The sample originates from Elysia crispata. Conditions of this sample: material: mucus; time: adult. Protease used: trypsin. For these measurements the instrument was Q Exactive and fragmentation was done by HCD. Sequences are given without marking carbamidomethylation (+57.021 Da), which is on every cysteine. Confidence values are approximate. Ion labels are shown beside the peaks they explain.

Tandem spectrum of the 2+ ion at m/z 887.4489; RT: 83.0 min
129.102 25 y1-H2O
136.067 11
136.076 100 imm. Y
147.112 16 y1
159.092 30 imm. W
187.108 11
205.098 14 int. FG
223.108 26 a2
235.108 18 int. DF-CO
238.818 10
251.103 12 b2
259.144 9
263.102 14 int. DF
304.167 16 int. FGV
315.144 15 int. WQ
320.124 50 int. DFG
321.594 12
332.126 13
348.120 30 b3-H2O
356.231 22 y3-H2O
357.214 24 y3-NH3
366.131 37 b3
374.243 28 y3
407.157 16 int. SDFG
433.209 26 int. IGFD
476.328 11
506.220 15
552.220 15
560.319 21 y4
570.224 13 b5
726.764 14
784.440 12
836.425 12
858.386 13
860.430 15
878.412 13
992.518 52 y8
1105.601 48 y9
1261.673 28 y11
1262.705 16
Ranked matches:
* YSDFGVIGFDLWQVK	99%
PTMs: none; Chemical formula: C86H120N18O23; Error: +3.3 ppm; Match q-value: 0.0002; From protein: Calreticulin (RRG08_003926, A0AAE1D543); Position in protein: 304-318; Taxon: Elysia crispata; Precursor neutral mass: 1772.883 Da; Order not shown by the fragments: Y1-S2, G8-L11, Q13-V14